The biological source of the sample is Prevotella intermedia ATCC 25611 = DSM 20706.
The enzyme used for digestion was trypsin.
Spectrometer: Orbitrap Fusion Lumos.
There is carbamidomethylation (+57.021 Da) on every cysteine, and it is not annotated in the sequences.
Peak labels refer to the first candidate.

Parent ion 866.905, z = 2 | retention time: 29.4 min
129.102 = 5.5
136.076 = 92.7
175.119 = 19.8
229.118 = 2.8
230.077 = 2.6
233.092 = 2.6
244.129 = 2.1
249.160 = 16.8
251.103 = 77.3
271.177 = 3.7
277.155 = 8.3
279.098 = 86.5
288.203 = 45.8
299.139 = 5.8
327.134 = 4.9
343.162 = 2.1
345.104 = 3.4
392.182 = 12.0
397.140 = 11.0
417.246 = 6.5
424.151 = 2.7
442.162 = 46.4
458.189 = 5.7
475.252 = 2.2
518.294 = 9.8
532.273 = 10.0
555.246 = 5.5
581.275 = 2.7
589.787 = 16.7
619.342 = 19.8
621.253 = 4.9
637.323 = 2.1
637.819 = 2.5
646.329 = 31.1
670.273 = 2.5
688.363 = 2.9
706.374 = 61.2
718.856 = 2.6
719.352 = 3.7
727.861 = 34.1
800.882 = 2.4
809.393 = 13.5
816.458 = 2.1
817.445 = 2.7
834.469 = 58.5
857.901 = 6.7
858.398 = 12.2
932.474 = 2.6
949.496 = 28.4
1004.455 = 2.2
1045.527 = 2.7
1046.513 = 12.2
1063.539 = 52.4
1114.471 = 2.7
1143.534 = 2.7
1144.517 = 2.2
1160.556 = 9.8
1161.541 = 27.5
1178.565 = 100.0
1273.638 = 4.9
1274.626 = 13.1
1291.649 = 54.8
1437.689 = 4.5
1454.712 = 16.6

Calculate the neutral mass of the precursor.
A neutral mass of 1731.795 Da follows from (m/z − 1.00728) × 2.

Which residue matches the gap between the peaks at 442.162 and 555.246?
The gap comes to 113.084. The residue that fits is leucine or isoleucine (L/I), residue mass 113.084.

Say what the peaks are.
Imm-Y: 136.08
y1: 175.12
internal LD: 229.12
internal DN: 230.08
internal DK: 244.13
internal YL-CO: 249.16
a2: 251.10
y2-NH3: 271.18
internal YL: 277.16
b2: 279.10
y2: 288.20
internal YY-CO: 299.14
internal YY: 327.13
internal LDN: 343.16
internal DND: 345.10
internal YLD: 392.18
y3: 417.25
b3-H2O: 424.15
b3: 442.16
internal LDND: 458.19
y8(2+): 475.25
y4: 518.29
y9(2+): 532.27
b4: 555.25
y10-NH3(2+): 581.28
y10(2+): 589.79
y5: 619.34
y11-H2O(2+): 637.32
y11-NH3(2+): 637.82
y11(2+): 646.33
b5: 670.27
y6-H2O: 688.36
y6: 706.37
y12-H2O(2+): 718.86
y12-NH3(2+): 719.35
y12(2+): 727.86
y13-NH3(2+): 800.88
y13(2+): 809.39
y7-H2O: 816.46
y7-NH3: 817.45
y7: 834.47
precursor-H2O(2+): 857.90
precursor-NH3(2+): 858.40
y8-NH3: 932.47
y8: 949.50
y9-H2O: 1045.53
y9-NH3: 1046.51
y9: 1063.54
b9: 1114.47
y10-H2O: 1160.56
y10-NH3: 1161.54
y10: 1178.57
y11-H2O: 1273.64
y11-NH3: 1274.63
y11: 1291.65
y12-NH3: 1437.69
y12: 1454.71

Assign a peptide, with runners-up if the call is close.
DYYLDNDKSTTEIR (0.99)